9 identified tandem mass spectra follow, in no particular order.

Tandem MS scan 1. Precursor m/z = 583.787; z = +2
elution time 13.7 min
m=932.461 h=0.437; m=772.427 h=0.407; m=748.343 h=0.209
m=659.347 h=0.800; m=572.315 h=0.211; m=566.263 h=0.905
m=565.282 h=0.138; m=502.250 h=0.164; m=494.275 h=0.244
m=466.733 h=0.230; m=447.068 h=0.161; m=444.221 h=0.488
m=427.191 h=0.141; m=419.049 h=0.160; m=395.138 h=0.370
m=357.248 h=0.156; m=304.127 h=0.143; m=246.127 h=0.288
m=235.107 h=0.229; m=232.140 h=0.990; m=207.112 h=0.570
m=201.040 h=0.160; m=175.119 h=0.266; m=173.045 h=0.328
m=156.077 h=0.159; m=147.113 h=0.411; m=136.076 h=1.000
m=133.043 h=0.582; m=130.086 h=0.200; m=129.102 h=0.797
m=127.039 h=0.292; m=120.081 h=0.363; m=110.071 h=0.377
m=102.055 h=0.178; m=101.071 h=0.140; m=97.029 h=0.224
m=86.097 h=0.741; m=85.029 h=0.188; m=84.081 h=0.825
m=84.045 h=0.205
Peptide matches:
#1 YAC[+57.0215]LSKPDGR	almost certain, 99%
Fragment assignments: 84.081 is imm. K-NH3, 86.097 is imm. L/I, 133.043 is imm. C(cam), 136.076 is imm. Y, 175.119 is y1, 207.112 is a2, 232.140 is y2, 235.107 is b2, 395.138 is b3, 427.191 is y4-NH3, 444.221 is y4, 466.733 is y8++, 502.250 is y9++, 572.315 is y5, 659.347 is y6, 772.427 is y7, 932.461 is y8

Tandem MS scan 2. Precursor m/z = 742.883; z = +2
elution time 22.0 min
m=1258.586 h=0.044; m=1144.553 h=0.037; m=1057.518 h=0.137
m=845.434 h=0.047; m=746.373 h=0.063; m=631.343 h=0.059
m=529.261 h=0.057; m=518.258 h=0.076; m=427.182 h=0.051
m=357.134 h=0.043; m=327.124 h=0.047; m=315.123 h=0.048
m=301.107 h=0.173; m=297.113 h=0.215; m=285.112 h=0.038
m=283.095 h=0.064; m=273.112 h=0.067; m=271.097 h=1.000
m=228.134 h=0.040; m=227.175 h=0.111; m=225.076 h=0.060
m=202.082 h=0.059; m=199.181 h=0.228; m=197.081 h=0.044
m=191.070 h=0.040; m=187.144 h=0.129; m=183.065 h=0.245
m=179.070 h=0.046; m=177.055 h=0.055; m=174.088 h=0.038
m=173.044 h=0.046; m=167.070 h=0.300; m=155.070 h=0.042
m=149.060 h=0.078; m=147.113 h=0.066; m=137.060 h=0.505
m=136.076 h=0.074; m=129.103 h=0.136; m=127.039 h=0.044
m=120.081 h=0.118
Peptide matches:
#1 LINSPDVDINEQK	almost certain, 99%
Fragment assignments: 129.103 is y1-H2O, 147.113 is y1, 199.181 is a2, 227.175 is b2, 518.258 is y4, 529.261 is y9++, 631.343 is y5, 746.373 is y6, 845.434 is y7, 1057.518 is y9, 1144.553 is y10, 1258.586 is y11

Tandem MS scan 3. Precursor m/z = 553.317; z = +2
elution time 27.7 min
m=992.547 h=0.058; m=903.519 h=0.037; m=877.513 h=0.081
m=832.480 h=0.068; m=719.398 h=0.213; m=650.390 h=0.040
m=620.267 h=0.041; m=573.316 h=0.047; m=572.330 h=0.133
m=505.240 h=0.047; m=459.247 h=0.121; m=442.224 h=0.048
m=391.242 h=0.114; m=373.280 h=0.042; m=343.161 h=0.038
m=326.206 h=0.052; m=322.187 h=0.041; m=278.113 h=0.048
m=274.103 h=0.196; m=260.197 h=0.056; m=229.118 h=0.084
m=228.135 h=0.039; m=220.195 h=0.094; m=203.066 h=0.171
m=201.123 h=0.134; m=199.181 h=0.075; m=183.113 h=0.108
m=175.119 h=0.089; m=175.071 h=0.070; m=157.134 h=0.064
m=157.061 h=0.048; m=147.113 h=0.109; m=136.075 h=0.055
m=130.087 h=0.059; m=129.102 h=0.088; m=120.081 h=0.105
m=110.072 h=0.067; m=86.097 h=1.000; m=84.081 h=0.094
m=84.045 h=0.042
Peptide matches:
#1 LDGGINYIIK	almost certain, 99%
Fragment assignments: 84.081 is imm. K-NH3, 86.097 is imm. L/I, 129.102 is y1-H2O, 130.087 is y1-NH3, 136.075 is imm. Y, 147.113 is y1, 201.123 is a2, 228.135 is internal IN, 229.118 is b2, 260.197 is y2, 278.113 is internal NY, 343.161 is b4, 373.280 is y3, 650.390 is y5, 877.513 is y8, 992.547 is y9

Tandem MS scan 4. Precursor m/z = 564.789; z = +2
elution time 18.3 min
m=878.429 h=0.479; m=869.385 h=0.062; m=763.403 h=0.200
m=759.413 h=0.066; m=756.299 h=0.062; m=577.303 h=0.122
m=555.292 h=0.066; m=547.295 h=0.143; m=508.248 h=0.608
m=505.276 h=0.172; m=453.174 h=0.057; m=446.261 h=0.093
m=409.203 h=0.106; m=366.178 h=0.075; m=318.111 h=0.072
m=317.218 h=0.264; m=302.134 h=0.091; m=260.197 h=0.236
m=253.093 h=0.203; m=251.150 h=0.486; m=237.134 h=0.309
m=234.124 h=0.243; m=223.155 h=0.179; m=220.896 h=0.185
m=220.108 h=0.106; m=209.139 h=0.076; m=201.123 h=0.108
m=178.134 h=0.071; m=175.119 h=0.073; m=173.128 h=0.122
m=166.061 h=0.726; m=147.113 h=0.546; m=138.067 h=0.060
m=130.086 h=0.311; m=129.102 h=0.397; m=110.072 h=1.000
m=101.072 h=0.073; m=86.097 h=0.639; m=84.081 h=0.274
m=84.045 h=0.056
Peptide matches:
#1 IHDSVMEGLK	almost certain, 99%
Fragment assignments: 84.045 is imm. E-H2O, 84.081 is imm. K-NH3, 86.097 is imm. L/I, 110.072 is imm. H, 129.102 is y1-H2O, 130.086 is y1-NH3, 147.113 is y1, 223.155 is a2, 251.150 is b2, 253.093 is internal HD, 260.197 is y2, 302.134 is internal DSV, 317.218 is y3, 318.111 is internal MEG, 366.178 is b3, 446.261 is y4, 508.248 is y9++, 577.303 is y5, 763.403 is y7, 869.385 is b8, 878.429 is y8

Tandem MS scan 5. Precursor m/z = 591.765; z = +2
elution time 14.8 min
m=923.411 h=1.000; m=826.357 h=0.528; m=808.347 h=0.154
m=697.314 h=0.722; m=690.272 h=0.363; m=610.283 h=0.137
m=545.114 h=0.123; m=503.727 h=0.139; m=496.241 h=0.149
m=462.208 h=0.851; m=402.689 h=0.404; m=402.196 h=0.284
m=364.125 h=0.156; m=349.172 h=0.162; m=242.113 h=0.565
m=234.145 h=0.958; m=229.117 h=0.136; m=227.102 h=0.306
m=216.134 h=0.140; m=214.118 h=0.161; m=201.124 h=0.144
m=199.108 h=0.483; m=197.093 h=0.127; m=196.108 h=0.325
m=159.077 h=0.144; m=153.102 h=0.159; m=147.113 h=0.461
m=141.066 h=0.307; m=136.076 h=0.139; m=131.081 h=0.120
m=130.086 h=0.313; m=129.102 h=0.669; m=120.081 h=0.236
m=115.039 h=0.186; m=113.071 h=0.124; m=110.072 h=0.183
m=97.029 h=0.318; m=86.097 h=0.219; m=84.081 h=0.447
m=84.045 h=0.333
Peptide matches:
#1 GTTPESNFDSK	almost certain, 99%
Fragment assignments: 84.045 is imm. E-H2O, 84.081 is imm. K-NH3, 120.081 is imm. F, 129.102 is y1-H2O, 130.086 is y1-NH3, 131.081 is a2, 141.066 is b2-H2O, 147.113 is y1, 159.077 is b2, 199.108 is internal TP, 216.134 is y2-H2O, 227.102 is internal PE, 234.145 is y2, 242.113 is b3-H2O, 349.172 is y3, 462.208 is y8++, 496.241 is y4, 503.727 is y9-H2O++, 610.283 is y5, 690.272 is internal PESNFD, 697.314 is y6, 808.347 is y7-H2O, 826.357 is y7, 923.411 is y8

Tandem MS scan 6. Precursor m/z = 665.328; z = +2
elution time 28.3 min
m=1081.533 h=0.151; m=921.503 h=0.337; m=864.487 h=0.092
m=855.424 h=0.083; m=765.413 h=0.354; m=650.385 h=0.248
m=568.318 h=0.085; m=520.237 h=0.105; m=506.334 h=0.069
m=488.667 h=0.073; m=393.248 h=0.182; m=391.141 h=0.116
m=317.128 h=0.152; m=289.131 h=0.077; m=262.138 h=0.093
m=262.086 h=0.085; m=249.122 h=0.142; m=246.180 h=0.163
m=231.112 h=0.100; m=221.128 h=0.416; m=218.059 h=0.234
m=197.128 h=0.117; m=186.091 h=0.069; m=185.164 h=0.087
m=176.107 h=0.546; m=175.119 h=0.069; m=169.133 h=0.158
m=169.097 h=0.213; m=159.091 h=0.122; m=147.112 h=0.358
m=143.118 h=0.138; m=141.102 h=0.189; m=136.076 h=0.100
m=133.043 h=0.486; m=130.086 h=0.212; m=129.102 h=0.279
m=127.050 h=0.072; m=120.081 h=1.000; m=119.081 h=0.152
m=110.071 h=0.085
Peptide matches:
#1 FTC[+57.0215]GVDGSLFVK	almost certain, 99%
Fragment assignments: 120.081 is imm. F, 129.102 is y1-H2O, 130.086 is y1-NH3, 133.043 is imm. C(cam), 147.112 is y1, 218.059 is internal C[+57.0215]G, 221.128 is a2, 231.112 is b2-H2O, 246.180 is y2, 249.122 is b2, 262.086 is internal TC[+57.0215], 317.128 is internal C[+57.0215]GV, 391.141 is b3-H2O, 393.248 is y3, 506.334 is y4, 650.385 is y6, 765.413 is y7, 864.487 is y8, 921.503 is y9, 1081.533 is y10

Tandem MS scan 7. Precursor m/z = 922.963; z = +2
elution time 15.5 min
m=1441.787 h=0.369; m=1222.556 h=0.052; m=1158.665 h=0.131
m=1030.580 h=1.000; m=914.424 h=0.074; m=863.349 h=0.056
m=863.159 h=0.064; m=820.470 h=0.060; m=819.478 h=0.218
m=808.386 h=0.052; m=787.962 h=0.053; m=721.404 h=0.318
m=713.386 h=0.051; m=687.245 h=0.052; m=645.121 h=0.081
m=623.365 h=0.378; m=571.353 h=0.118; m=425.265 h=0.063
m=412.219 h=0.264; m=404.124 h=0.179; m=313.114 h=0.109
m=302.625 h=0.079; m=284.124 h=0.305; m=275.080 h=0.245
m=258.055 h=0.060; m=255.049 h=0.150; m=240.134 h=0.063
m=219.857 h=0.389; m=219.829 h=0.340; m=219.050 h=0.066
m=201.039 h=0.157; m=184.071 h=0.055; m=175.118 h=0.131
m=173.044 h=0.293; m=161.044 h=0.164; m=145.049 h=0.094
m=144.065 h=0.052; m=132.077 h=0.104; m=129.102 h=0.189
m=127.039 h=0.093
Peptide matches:
#1 NC[+57.0215]EPGEKPNPVPTHLR	almost certain, 99%
Fragment assignments: 175.118 is y1, 258.055 is b2-NH3, 275.080 is b2, 284.124 is internal EPG, 404.124 is b3, 412.219 is internal PGEK, 425.265 is y3, 623.365 is y5, 687.245 is b6, 721.404 is y13++, 819.478 is y7, 1030.580 is y9, 1158.665 is y10, 1222.556 is b11, 1441.787 is y13

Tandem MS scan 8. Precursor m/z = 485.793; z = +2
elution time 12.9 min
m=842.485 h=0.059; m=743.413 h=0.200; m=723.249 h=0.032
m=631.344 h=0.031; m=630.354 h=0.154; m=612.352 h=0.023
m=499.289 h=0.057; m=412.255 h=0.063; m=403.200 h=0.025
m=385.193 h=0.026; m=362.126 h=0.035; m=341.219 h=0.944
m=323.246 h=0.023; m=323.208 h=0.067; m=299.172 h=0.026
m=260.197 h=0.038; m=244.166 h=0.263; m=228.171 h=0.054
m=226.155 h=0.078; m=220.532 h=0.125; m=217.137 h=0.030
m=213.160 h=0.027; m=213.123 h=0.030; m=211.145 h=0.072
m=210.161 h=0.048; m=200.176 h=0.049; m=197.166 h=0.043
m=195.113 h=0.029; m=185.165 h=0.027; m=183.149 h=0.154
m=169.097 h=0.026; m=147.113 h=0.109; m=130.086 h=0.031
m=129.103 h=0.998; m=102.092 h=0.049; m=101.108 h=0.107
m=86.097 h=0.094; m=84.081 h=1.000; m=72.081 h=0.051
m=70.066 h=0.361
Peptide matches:
#1 KVIMSAPPK	almost certain, 99%
Fragment assignments: 70.066 is imm. P, 72.081 is imm. V, 84.081 is imm. K-NH3, 86.097 is imm. L/I, 101.108 is a1, 129.103 is y1-H2O, 130.086 is y1-NH3, 147.113 is y1, 169.097 is internal AP, 185.165 is internal VI-CO, 195.113 is internal PP, 200.176 is a2, 210.161 is b2-H2O, 211.145 is b2-NH3, 213.160 is internal VI, 226.155 is y2-H2O, 228.171 is b2, 244.166 is y2, 323.208 is y3-H2O, 323.246 is b3-H2O, 341.219 is y3, 403.200 is internal IMSA, 412.255 is y4, 499.289 is y5, 612.352 is b6-H2O, 743.413 is y7, 842.485 is y8

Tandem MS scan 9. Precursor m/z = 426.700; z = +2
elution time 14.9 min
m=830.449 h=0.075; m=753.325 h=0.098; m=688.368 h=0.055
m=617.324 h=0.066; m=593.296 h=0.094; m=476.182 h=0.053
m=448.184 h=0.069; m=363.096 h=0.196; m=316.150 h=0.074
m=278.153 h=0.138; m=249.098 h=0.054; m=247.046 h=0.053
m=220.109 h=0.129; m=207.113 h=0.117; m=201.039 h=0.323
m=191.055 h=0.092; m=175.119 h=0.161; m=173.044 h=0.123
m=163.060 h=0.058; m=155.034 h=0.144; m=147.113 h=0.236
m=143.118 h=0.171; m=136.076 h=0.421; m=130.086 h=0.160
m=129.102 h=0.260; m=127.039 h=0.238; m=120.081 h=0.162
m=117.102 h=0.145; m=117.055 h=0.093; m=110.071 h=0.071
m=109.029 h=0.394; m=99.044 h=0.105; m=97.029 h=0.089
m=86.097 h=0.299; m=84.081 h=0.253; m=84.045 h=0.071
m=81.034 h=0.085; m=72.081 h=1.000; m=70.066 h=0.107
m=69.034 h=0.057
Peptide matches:
#1 VC[+57.0215]SDIMK	almost certain, 99%
Fragment assignments: 72.081 is imm. V, 84.081 is imm. K-NH3, 86.097 is imm. L/I, 129.102 is y1-H2O, 130.086 is y1-NH3, 147.113 is y1, 278.153 is y2, 316.150 is internal SDI, 363.096 is internal C[+57.0215]SD, 476.182 is internal C[+57.0215]SDI, 593.296 is y5, 753.325 is y6

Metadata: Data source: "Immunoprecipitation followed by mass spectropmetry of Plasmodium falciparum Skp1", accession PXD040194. Sample organism: Plasmodium falciparum 3D7. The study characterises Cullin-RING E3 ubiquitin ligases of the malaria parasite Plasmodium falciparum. Digestion of the proteins employed trypsin. The instrument was Q Exactive HF, and the fragmentation method was HCD.